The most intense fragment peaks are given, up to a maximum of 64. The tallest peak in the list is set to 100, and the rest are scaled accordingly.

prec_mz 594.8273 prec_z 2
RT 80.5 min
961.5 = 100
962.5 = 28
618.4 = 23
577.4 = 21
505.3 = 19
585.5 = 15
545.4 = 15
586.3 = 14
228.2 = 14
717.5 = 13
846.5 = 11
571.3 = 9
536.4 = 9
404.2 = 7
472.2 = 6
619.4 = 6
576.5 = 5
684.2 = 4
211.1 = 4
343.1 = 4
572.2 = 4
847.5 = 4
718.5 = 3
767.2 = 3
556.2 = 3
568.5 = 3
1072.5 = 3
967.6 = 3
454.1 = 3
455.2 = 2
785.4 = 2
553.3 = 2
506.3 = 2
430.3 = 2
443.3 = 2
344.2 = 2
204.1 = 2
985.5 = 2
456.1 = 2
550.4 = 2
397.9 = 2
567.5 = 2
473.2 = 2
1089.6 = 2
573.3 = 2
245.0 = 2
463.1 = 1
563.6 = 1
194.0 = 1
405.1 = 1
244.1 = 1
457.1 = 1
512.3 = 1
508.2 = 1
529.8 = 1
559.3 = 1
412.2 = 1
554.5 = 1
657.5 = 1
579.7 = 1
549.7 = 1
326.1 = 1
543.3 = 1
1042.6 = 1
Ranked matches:
  VQDEVITSLGK - very high, 99%
Mods: none
Calculated monoisotopic mass: 1187.6398 Da
Intensity explained: 77%
Termini: one end was not made by the enzyme
Peak assignments:
mz,ion
211.1,b2-NH3
228.2,b2
343.1,b3
404.2,y4
405.1,y4+i
454.1,b4-H2O
472.2,b4
473.2,b4+i
505.3,y5
506.3,y5+i
536.4,y10-H2O²⁺
545.4,y10²⁺
553.3,b5-H2O
571.3,b5
572.2,b5+i
585.5,precursor-H2O²⁺
618.4,y6
619.4,y6+i
717.5,y7
718.5,y7+i
767.2,b7-H2O
785.4,b7
846.5,y8
847.5,y8+i
961.5,y9
962.5,y9+i
967.6,b9-H2O
1072.5,y10-NH3

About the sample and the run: Sample conditions: organism: Bacillus subtilis; strain: 168 trp+; material: cells; extract: Arg-C digest; method: LTQ Orbitrap Elite, CID. Note that fragmentation was by CID. Fragment tolerance: 0.5 m/z.